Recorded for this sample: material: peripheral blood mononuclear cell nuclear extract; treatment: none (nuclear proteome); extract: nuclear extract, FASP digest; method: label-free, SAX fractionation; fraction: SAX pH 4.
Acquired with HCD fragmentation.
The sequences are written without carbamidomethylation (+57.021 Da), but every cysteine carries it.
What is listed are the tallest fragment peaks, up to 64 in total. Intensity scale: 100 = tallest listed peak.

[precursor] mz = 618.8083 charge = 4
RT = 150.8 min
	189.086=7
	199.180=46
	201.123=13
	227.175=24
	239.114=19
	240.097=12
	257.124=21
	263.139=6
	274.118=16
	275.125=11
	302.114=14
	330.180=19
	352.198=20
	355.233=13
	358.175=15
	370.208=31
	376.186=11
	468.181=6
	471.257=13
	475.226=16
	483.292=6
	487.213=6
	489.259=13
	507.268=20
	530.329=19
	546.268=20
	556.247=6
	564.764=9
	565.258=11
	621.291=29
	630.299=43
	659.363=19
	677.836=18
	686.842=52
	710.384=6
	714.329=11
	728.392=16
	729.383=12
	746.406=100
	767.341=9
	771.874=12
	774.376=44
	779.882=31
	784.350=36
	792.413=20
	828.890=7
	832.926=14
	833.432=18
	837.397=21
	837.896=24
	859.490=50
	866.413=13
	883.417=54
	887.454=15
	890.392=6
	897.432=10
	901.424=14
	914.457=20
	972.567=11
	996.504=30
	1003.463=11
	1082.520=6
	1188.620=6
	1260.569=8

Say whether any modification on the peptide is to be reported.
No, nothing to report.

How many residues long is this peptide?
Number of residues: 21.

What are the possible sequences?
LLQQTSGADWLNDTHWVHHTI - 99%

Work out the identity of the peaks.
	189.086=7 unassigned
	199.180=46 a2
	201.123=13 unassigned
	227.175=24 b2
	239.114=19 unassigned
	240.097=12 unassigned
	257.124=21 unassigned
	263.139=6 unassigned
	274.118=16 unassigned
	275.125=11 unassigned
	302.114=14 unassigned
	330.180=19 unassigned
	352.198=20 y3-18
	355.233=13 b3
	358.175=15 int(QQT)
	370.208=31 y3
	376.186=11 unassigned
	468.181=6 int(NDTH)
	471.257=13 int(LQQT)
	475.226=16 unassigned
	483.292=6 b4
	487.213=6 unassigned
	489.259=13 y4-18
	507.268=20 y4
	530.329=19 unassigned
	546.268=20 unassigned
	556.247=6 unassigned
	564.764=9 unassigned
	565.258=11 unassigned
	621.291=29 y10-18^2
	630.299=43 y10^2
	659.363=19 unassigned
	677.836=18 y11-18^2
	686.842=52 y11^2
	710.384=6 b7-18
	714.329=11 unassigned
	728.392=16 b7
	729.383=12 unassigned
	746.406=100 unassigned
	767.341=9 unassigned
	771.874=12 unassigned
	774.376=44 unassigned
	779.882=31 y12^2
	784.350=36 unassigned
	792.413=20 y6
	828.890=7 y13-17^2
	832.926=14 unassigned
	833.432=18 unassigned
	837.397=21 y13^2
	837.896=24 y13^2 M+1
	859.490=50 unassigned
	866.413=13 unassigned
	883.417=54 unassigned
	887.454=15 unassigned
	890.392=6 unassigned
	897.432=10 b9-17
	901.424=14 y15^2
	914.457=20 b9
	972.567=11 unassigned
	996.504=30 unassigned
	1003.463=11 unassigned
	1082.520=6 b10-18
	1188.620=6 unassigned
	1260.569=8 unassigned

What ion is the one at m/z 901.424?
The ion at m/z 901.424 is y15^2, corresponding to the last 15 residues (GADWLNDTHWVHHTI), charge 2+.

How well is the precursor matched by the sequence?
m/z calculated: 618.8068. Resulting error: +2.4 ppm.

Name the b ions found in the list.
b2, b3, b4, b7 and b9.

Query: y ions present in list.
y3, y4, y6, y10, y11, y12, y13 and y15.